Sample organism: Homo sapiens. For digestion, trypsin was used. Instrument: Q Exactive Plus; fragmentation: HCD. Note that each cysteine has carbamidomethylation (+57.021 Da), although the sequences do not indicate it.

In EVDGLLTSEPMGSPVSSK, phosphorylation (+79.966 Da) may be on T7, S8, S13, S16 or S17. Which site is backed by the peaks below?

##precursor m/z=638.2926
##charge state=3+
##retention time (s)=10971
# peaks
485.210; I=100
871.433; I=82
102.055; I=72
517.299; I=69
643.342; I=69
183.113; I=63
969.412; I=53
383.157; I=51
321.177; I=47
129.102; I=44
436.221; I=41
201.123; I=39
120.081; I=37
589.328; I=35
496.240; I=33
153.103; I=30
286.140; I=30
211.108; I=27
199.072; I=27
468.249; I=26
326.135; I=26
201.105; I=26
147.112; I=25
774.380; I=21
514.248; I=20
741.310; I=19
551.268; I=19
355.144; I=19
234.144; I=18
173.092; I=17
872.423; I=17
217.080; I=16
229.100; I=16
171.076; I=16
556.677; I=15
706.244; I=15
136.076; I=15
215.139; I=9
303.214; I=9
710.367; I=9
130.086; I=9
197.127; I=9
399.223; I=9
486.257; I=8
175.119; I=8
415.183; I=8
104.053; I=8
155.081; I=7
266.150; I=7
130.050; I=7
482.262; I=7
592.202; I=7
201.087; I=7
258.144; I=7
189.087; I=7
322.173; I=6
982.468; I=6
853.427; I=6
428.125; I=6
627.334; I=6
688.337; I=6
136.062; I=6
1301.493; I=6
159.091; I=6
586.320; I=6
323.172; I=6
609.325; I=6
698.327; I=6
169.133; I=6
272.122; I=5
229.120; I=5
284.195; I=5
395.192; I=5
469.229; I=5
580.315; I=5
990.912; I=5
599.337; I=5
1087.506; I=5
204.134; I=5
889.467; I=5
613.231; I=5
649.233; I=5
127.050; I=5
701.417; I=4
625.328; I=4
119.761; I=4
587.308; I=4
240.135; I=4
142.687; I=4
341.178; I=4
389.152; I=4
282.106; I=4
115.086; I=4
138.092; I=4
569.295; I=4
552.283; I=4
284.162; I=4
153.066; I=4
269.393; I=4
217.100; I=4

Placement on S13 fits y3 at 321.177 and y5 at 517.299; placement on S16 does not. S13, not S17, is consistent with y2 at 234.144, y3 at 321.177 and y5 at 517.299. ion(s): y9++ at 485.210, y7 at 741.310 and y9 at 969.412 | fits: S13 | does not fit: S8. The modification is on S13: EVDGLLTSEPMGS[Phospho]PVSSK.

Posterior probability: 99%
Labelled peaks: 147.112 is y1, 234.144 is y2, 321.177 is y3, 517.299 is y5, 741.310 is y7, 969.412 is y9, 485.210 is y9++, 229.120 is b2, 514.248 is b5, 627.334 is b6, 129.102 is y1-H2O, 130.086 is y1-NH3, 586.320 is y6-H3PO4, 643.342 is y7-H3PO4, 322.173 is y7-H3PO4++, 774.380 is y8-H3PO4, 871.433 is y9-H3PO4, 436.221 is y9-H3PO4++, 1087.506 is y11-H3PO4, 211.108 is b2-H2O, 326.135 is b3-H2O, 383.157 is b4-H2O, 496.240 is b5-H2O, 609.325 is b6-H2O, 710.367 is b7-H2O, 102.055 is a1, 201.123 is a2, 486.257 is a5, 599.337 is a6, 169.133 is internal-PV-CO, 171.076 is internal-TS-H2O, 189.087 is internal-TS, 197.127 is internal-PV, 199.072 is internal-SE-H2O, 201.105 is internal-PM-CO, 215.139 is internal-LT, 217.080 is internal-SE, 229.100 is internal-PM, 266.150 is internal-PVS-H2O, 272.122 is internal-VDG, 284.162 is internal-PVS, 284.195 is internal-GLL, 286.140 is internal-DGL, 399.223 is internal-DGLL, 415.183 is internal-TSEP, 104.053 is Imm-M